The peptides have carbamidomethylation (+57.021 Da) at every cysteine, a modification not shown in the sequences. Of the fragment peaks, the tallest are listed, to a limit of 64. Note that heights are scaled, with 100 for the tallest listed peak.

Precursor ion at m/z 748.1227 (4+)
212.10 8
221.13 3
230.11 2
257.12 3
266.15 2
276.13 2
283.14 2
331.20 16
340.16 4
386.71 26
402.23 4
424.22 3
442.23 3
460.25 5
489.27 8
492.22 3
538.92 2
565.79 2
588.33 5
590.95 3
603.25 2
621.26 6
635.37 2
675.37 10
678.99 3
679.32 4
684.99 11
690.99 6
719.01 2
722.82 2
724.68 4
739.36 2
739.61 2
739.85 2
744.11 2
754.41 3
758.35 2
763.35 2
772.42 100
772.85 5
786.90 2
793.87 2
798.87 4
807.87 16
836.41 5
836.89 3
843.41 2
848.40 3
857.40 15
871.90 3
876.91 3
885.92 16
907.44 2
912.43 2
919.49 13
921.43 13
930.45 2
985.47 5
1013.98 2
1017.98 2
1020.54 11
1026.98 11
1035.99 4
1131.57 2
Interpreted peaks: y3 = 331.20, y4 = 402.23, y5 = 489.27, y6 = 588.33, y7 = 675.37, y8 = 772.42, y8 2+ = 386.71, y9 = 919.49, y9 2+ = 460.25, y10 = 1020.54, b5 = 492.22, b6 = 621.26, b12 2+ = 722.82, b14 2+ = 807.87, b14 3+ = 538.92, b15 2+ = 857.40, b16 2+ = 885.92, b16 3+ = 590.95, b17 2+ = 921.43, b18 2+ = 985.47, b19 2+ = 1035.99, b19 3+ = 690.99, y8-H2O = 754.41, y11-NH3 = 1131.57, y11-H2O 2+ = 565.79, b6-H2O = 603.25, b13-H2O 2+ = 763.35, b14-H2O 2+ = 798.87, b15-H2O 2+ = 848.40, b16-H2O 2+ = 876.91, b17-H2O 2+ = 912.43, b19-H2O 2+ = 1026.98, QT-H2O internal = 212.10, QT internal = 230.11, GAQ internal = 257.12, FQ internal = 276.13, PSVSA internal = 442.23
Likeliest peptide: EGPAHEPKFQYCVAVGAQTFPSVSAPSK - 0.90
Modified residues: only the fixed ones | Formula: C134H201N35O41S | Monoisotopic mass: 2988.4440 Da | Backbone bonds with an ion: 15 of 27 | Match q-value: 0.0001 | Taxon: Homo sapiens | Observed mass: 2988.462 Da | Residues the ladder does not order: E1-H5, P7-C12, V13-A14, P26-K28

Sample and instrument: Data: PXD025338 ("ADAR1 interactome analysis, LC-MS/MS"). The sample originates from Homo sapiens. The sample: strain: HEK-293T; material: cells. Digestion was done with trypsin. Acquisition: HCD on Q Exactive.